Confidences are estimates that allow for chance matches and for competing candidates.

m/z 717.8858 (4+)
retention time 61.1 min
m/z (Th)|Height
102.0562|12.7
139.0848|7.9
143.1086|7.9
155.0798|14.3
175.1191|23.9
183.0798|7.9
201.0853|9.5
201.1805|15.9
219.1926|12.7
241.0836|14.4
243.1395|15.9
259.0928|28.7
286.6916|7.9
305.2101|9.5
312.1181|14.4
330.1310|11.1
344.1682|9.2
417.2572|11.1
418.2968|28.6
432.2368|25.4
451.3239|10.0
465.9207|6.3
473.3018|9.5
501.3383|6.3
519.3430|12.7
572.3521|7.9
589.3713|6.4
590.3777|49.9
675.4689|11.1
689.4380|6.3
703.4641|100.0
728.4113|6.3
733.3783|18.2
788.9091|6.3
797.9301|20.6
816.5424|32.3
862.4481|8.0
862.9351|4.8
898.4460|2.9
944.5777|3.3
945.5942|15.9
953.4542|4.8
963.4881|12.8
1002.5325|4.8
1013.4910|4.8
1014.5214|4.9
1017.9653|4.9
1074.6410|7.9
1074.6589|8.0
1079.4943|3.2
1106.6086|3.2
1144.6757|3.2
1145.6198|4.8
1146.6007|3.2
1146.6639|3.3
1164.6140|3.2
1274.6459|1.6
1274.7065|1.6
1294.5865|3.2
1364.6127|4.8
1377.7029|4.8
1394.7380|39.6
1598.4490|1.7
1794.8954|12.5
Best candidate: (itraq8)-LTAIIEEAEEAPGARPQLQDAWR - 99%
Calculated monoisotopic mass: 2867.5084 Da; Intensity explained: 68%; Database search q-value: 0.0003; From protein: Epiplakin (EPPK1, P58107)
Fragment matches:
102.0562 E immonium
155.0798 int PG
175.1191 y1
201.0853 int EA
241.0836 int EE-18
259.0928 int EE
305.2101 tag ion
312.1181 int EEA-18
330.1310 int EEA
344.1682 y2-17
418.2968 b1
432.2368 y3
501.3383 b2-18
519.3430 b2
590.3777 b3
675.4689 a4
703.4641 b4
733.3783 y13^2+
788.9091 y14-18^2+
816.5424 b5
898.4460 y7-18
945.5942 b6
953.4542 y17-18^2+
1017.9653 y18-18^2+
1074.6410 b7
1274.7065 b9
1377.7029 y12-17
1394.7380 y12
1794.8954 y16

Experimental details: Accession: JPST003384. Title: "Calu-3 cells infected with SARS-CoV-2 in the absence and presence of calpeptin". The biological material was derived from Homo sapiens. Sample details: strain: Calu-3; material: cells. The peptides result from digestion with trypsin. Instrument: TripleTOF 5600.